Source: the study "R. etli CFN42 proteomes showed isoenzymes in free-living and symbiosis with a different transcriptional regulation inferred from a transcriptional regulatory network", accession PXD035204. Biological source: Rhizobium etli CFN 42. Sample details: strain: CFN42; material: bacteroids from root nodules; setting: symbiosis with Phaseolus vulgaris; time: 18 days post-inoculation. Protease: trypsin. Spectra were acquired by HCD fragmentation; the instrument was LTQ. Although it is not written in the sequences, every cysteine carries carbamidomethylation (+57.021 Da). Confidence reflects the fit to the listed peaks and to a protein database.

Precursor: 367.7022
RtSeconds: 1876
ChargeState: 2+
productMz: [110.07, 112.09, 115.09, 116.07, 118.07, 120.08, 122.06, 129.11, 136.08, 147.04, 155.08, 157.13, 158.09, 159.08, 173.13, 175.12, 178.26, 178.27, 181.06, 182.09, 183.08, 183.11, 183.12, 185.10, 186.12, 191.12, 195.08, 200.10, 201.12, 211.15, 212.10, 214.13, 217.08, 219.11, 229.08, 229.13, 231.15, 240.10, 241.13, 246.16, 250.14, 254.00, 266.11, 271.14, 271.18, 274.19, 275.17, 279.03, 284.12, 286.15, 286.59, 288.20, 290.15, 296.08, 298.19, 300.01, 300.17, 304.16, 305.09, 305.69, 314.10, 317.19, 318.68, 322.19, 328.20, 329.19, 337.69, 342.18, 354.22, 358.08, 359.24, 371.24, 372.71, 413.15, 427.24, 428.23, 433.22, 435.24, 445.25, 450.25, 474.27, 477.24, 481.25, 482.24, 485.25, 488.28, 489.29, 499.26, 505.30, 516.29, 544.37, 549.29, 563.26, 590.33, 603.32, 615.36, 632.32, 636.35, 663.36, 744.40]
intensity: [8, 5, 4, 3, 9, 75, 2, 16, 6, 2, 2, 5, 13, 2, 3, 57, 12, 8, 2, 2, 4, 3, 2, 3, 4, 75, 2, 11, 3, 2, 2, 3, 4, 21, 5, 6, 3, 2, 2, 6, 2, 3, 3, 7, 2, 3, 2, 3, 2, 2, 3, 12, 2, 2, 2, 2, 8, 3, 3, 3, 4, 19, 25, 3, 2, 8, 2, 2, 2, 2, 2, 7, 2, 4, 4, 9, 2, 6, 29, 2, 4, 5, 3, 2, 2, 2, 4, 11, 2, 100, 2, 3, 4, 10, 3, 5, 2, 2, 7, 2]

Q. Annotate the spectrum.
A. {"112.09": "imm R-NH3", "120.08": "imm F", "158.09": "y1-NH3", "175.12": "y1", "191.12": "a2", "200.10": "internal-AQ", "219.11": "b2", "229.13": "y2-NH3", "246.16": "y2", "250.14": "y5-NH3²⁺", "271.14": "internal-AQA", "290.15": "b3", "300.17": "y3-NH3", "317.19": "y3", "342.18": "internal-AQAA", "427.24": "y4-H2O", "428.23": "y4-NH3", "445.25": "y4", "499.26": "y5-NH3", "516.29": "y5", "663.36": "y6"}

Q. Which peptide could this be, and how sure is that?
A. AFAQAAR - high, 99%

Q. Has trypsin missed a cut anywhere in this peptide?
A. No.

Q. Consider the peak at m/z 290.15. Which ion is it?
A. That peak, m/z 290.15, is b3: the first 3 residues (AFA), charge 1+.

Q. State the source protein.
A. Phosphotyrosine protein phosphatase I domain-containing protein (RHE_CH02532, Q2K779), residues 127 to 133.